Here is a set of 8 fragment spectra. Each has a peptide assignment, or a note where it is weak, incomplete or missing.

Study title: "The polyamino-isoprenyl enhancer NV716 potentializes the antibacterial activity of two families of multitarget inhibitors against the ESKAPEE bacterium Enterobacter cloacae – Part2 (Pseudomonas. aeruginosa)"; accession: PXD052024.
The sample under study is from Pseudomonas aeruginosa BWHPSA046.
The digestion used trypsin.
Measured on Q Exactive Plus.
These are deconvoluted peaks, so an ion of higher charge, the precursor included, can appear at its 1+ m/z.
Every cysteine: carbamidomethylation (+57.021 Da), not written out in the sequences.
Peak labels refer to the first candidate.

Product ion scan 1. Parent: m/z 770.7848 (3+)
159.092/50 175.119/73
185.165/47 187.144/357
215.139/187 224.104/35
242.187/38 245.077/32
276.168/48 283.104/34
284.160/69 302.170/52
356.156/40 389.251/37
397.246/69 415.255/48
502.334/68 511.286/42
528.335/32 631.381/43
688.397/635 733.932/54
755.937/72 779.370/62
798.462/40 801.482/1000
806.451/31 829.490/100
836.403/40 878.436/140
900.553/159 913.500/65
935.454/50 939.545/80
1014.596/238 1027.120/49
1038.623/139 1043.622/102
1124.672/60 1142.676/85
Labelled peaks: 175.119 = y1, 276.168 = y2, 389.251 = y3, 502.334 = y4, 631.381 = y5, 688.397 = y6, 801.482 = y7, 900.553 = y8, 1014.596 = y9, 215.139 = b2, 302.170 = b3, 415.255 = b4, 528.335 = b5, 939.545 = b9, 1038.623 = b10, 284.160 = b3-H2O, 397.246 = b4-H2O, 187.144 = a2, 242.187 = int IK
Sequence: TLSIIKPDAVSK[+43.0058]NVIGEILTR - 0.90

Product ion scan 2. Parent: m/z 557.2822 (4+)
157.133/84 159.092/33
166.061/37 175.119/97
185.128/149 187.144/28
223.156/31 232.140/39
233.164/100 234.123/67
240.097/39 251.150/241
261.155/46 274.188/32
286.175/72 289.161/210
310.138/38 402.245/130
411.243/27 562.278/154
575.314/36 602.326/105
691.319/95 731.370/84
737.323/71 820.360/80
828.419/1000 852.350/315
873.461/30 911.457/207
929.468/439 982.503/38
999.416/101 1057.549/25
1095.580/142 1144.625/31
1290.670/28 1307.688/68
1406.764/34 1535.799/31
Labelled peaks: 175.119 = y1, 232.140 = y2, 289.161 = y3, 402.245 = y4, 562.278 = y5, 691.319 = y6, 820.360 = y7, 911.457 = y15 2+, 251.150 = b2, 1144.625 = b10, 1307.688 = b11, 1406.764 = b12, 1535.799 = b13, 1290.670 = b11-NH3, 223.156 = a2
Sequence: LHPGQKPK[+43.0058]QSYVEECLGGR - 0.50 / LHPGQK[+43.0058]PKQSYVEECLGGR - 0.35

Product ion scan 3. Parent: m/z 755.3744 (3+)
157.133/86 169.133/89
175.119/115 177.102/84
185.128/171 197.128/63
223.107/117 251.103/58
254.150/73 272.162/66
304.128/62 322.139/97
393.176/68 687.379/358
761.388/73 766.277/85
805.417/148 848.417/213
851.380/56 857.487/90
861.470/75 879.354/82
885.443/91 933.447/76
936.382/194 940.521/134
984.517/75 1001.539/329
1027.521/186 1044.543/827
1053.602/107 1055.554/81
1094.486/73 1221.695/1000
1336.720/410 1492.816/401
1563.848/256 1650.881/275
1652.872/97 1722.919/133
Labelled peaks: 175.119 = y1, 1094.486 = y10, 885.443 = b8, 984.517 = b9, 1055.554 = b10
Sequence: ERAEGQTLVAIDSGANVNFDR as its M+2 isotope - 0.65

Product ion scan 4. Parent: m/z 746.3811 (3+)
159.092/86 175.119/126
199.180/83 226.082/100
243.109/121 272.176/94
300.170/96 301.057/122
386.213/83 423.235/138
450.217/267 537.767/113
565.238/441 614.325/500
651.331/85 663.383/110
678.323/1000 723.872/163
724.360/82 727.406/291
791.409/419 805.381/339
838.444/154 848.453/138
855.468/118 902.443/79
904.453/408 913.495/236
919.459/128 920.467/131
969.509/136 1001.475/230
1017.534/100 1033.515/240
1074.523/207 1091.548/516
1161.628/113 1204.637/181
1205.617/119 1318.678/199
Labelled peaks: 175.119 = y1, 450.217 = y3, 565.238 = y4, 678.323 = y5, 791.409 = y6, 919.459 = y7, 1033.515 = y8, 423.235 = b4, 1091.548 = b10, 1204.637 = b11, 1318.678 = b12, 723.872 = b13 2+, 386.213 = y3-CH4SO, 614.325 = y5-CH4SO, 727.406 = y6-CH4SO, 855.468 = y7-CH4SO, 902.443 = y7-NH3, 969.509 = y8-CH4SO, 1074.523 = b10-NH3, 537.767 = b10-NH3 2+, 651.331 = b12-NH3 2+, 243.109 = int NQ, 920.467 = y7 iso1
Sequence: ATIHPGK[+43.0058]LDDINQILDQM[+15.9949]R - 0.40

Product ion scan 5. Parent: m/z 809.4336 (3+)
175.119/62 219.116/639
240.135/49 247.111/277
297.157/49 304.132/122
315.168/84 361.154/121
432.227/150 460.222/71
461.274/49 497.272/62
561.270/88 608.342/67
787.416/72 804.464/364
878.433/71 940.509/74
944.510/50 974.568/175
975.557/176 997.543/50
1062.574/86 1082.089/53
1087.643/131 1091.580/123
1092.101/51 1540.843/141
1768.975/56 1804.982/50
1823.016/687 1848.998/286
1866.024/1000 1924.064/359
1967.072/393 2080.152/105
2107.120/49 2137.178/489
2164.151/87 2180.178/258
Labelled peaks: 461.274 = y4, 608.342 = y5, 804.464 = y7, 974.568 = y9, 1087.643 = y10, 1540.843 = y15, 1768.975 = y17, 1866.024 = y18, 1967.072 = y19, 2180.178 = y22, 247.111 = b2, 304.132 = b3, 361.154 = b4, 460.222 = b5, 561.270 = b6, 1848.998 = y18-NH3, 1082.089 = y22-NH3 2+, 240.135 = b3-CH4SO, 297.157 = b4-CH4SO, 497.272 = b6-CH4SO, 219.116 = a2, 432.227 = a5, 315.168 = int NTV
Sequence: M[+15.9949]VGGVTPGK[+43.0058]GGTTHLGLPVFNTVK - 0.90

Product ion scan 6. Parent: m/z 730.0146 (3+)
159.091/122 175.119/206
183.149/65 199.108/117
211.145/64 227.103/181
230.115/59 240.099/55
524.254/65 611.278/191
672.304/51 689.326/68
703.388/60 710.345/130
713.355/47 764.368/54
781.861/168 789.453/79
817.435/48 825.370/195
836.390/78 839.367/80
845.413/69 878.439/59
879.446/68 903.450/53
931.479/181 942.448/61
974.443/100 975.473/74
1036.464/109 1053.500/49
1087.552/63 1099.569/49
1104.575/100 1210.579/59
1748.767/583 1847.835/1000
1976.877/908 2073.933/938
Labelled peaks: 175.119 = y1, 942.448 = y7, 781.861 = y12 2+, 839.367 = y13 2+, 1748.767 = y14, 1847.835 = y15, 1976.877 = y16, 2073.933 = y17, 211.145 = b2, 183.149 = a2, 199.108 = int PE-CO, 227.103 = int PE, 159.091 = imm. W
Sequence: LPEVADSFRDDEAFAYWR as its M+1 isotope - 0.90

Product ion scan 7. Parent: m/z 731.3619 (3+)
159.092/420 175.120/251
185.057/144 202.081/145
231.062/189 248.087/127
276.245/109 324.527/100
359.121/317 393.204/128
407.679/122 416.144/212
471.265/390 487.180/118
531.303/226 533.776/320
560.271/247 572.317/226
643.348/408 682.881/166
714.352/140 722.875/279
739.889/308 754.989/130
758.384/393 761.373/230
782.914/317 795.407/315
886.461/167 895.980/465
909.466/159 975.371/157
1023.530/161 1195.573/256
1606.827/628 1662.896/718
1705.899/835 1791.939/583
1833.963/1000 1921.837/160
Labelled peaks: 175.120 = y1, 471.265 = y4, 572.317 = y5, 643.348 = y6, 758.384 = y7, 533.776 = y9 2+, 1195.573 = y10, 739.889 = y13 2+, 1606.827 = y14, 1705.899 = y15, 1833.963 = y17, 231.062 = b2, 359.121 = b3, 416.144 = b4, 487.180 = b5, 795.407 = y14-NH3 2+
Sequence: DDQGAVQAIVEHK[+43.0058]DATPAQR - 0.80

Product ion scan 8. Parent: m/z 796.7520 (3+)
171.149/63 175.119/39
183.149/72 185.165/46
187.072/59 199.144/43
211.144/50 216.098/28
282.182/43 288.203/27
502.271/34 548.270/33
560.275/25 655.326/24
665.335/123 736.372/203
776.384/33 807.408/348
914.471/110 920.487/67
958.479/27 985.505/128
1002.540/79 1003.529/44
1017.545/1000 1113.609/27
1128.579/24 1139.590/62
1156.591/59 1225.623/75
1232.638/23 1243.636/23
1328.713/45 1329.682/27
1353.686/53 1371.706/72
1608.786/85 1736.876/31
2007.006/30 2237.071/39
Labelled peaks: 175.119 = y1, 502.271 = y4, 665.335 = y5, 736.372 = y6, 807.408 = y7, 920.487 = y8, 1017.545 = y9, 1232.638 = y11, 199.144 = b2, 914.471 = b9, 985.505 = b10, 1243.636 = b12, 1371.706 = b13, 1128.579 = y10-NH3, 282.182 = b3-H2O, 1139.590 = b11-NH3, 1225.623 = b12-H2O, 1353.686 = b13-H2O, 171.149 = a2, 183.149 = int PL-CO, 211.144 = int PL, 216.098 = int SQ
Sequence: VVTISHGGYAK[+43.0058]SQPLAAYQAQR - 0.90